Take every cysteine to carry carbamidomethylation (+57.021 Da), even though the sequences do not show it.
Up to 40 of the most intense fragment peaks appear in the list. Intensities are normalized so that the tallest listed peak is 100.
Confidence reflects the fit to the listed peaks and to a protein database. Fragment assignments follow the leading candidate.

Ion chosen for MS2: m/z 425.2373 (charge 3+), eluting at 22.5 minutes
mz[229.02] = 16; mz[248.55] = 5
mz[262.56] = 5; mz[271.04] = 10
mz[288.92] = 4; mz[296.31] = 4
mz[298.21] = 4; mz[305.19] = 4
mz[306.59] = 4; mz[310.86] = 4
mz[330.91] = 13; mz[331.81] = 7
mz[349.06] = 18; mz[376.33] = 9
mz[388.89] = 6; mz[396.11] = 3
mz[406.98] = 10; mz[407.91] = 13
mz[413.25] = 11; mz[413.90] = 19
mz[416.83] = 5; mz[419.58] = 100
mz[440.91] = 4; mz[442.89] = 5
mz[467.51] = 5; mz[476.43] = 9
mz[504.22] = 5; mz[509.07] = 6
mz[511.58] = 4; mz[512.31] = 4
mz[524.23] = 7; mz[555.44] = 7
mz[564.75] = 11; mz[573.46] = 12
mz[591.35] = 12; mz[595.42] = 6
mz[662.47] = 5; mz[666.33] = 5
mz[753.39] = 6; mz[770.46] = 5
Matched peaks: y3 +ASK 305.19, y4 +A 376.33, y5 +K 504.22, y6 +S 591.35, y6++ 296.31, y7 +A 662.47, y11++ 573.46, b3 +QQR 413.25, b4++ +Q 271.04, b7 +AAS 770.46, b4-NH3 524.23, b9-H2O++ 476.43, a2 229.02, prec-H2O+++ 419.58
Best hit: QQRQAASKAASK, probability 99%
Modifications: none
Calculated monoisotopic mass: 1272.6898 Da
Bond coverage: 8 of 11
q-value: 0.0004
Observed mass: 1272.690 Da

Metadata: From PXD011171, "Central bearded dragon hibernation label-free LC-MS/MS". Sample origin: Pogona vitticeps. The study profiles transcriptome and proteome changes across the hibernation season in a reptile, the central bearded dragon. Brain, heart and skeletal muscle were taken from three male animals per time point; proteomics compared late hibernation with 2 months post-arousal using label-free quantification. Peptides were generated by digestion with trypsin. The measurements were made on Orbitrap Fusion Lumos. Fragments were measured at unit resolution, so match them within 0.5 m/z.